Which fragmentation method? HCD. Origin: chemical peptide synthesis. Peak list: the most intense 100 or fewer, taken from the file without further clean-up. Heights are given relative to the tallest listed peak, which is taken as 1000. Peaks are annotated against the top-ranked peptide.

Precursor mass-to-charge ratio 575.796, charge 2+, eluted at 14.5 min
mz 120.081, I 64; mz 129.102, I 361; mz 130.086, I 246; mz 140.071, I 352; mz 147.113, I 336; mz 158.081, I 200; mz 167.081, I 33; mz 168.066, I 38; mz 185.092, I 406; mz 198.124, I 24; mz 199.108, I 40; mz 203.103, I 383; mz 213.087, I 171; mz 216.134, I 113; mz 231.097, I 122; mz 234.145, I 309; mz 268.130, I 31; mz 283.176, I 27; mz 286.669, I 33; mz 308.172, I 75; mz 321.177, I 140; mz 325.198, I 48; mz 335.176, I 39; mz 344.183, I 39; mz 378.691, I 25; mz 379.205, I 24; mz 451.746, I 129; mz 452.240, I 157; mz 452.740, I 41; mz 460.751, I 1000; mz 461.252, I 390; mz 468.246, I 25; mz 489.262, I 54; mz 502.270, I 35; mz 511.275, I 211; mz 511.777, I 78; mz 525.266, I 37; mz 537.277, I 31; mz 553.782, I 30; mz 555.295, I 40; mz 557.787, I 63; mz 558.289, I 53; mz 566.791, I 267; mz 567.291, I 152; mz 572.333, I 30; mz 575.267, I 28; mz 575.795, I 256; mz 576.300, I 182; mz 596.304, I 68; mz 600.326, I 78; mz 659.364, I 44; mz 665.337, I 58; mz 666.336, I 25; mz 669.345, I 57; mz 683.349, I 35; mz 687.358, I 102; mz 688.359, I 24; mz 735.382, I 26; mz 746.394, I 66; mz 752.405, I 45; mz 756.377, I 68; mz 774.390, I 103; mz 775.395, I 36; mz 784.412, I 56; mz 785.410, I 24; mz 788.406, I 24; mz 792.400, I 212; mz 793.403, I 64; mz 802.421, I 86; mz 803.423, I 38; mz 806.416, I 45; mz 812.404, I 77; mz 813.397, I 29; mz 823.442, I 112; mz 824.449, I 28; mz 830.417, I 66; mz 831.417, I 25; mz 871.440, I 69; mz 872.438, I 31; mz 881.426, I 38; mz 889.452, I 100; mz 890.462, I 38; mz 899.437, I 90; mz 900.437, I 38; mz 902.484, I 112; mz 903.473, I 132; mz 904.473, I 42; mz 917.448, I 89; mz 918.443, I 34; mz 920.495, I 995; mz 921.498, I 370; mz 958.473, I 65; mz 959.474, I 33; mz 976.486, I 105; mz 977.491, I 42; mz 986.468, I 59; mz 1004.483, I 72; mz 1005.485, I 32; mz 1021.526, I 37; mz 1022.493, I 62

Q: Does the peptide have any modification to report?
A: No, none to report.

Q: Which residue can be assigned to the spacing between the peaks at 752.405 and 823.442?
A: Peak-to-peak difference 71.037; matches alanine (A), residue mass 71.037.

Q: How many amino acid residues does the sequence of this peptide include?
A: The peptide is 11 residues long.

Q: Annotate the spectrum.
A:
147.113 y1
234.145 y2
321.177 y3
468.246 y4
525.266 y5
596.304 y6
752.405 y7
823.442 y8
920.495 y9
460.751 y9++
511.275 y10++
231.097 b2
683.349 b7
830.417 b8
917.448 b9
1004.483 b10
129.102 y1-H2O
130.086 y1-NH3
216.134 y2-H2O
735.382 y7-NH3
806.416 y8-NH3
902.484 y9-H2O
903.473 y9-NH3
451.746 y9-H2O++
452.240 y9-NH3++
502.270 y10-H2O++
213.087 b2-H2O
537.277 b5-H2O
665.337 b7-H2O
812.404 b8-H2O
899.437 b9-H2O
986.468 b10-H2O
203.103 a2
802.421 a8
889.452 a9
976.486 a10
566.791 precursor-H2O++
575.795 precursor++
199.108 int(TP)
325.198 int(PAR)
600.326 int(PARAGF)
120.081 immonium F
452.740 y9-NH3++ isotope
461.252 y9++ isotope
511.777 y10++ isotope
567.291 precursor-H2O++ isotope
576.300 precursor++ isotope
666.336 b7-H2O isotope
803.423 a8 isotope
824.449 y8 isotope
831.417 b8 isotope
890.462 a9 isotope
900.437 b9-H2O isotope
904.473 y9-NH3 isotope
918.443 b9 isotope
921.498 y9 isotope
977.491 a10 isotope
1005.485 b10 isotope

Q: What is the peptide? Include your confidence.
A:
1. ETPARAGFSSK (prob. 0.99)

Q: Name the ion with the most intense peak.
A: The peak at m/z 460.751 comes from y9++, that is, the last 9 residues (PARAGFSSK), charge 2+.

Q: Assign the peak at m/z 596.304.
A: m/z: 596.304 | Ion: y6 | Description: the last 6 residues (AGFSSK), charge 1+

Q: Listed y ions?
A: y1, y2, y3, y4, y5, y6, y7, y8, y9 and y10.